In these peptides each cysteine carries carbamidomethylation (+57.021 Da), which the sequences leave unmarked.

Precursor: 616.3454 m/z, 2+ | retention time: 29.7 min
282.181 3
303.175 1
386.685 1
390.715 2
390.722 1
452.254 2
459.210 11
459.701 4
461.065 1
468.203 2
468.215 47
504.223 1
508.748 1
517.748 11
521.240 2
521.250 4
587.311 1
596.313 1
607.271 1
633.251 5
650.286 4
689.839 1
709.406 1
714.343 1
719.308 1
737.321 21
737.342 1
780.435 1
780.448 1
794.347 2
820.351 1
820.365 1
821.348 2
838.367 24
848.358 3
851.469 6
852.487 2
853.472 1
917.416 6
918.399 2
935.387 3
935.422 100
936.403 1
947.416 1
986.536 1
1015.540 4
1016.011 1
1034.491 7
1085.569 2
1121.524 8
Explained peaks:
390.722  b8 2+
452.254  y4
596.313  b6
709.406  b7
780.435  b8
851.469  b9
986.536  y10-H2O
1085.569  b11
Leading candidate: RAPAEAIAAYAK
Estimated confidence: 90%
Modifications: none | Molecular formula: C55H90N16O16 | Calculated mass: 1230.6721 Da | Precursor error: +3.4 ppm | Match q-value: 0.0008 | From protein: Uncharacterized protein (NEF87_003782, A0ABY6HYV5) | Position in protein: 255-266 | Neutral mass: 1230.676 Da

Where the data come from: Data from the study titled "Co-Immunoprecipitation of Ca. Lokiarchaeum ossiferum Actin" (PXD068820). Species: Candidatus Lokiarchaeum ossiferum. The sample: material: formaldehyde-crosslinked cell lysate; treatment: anti-Lokiactin antibody pull-down; extract: immunoprecipitation, on-bead digest. Digestion of the proteins employed trypsin. These spectra were measured on timsTOF HT.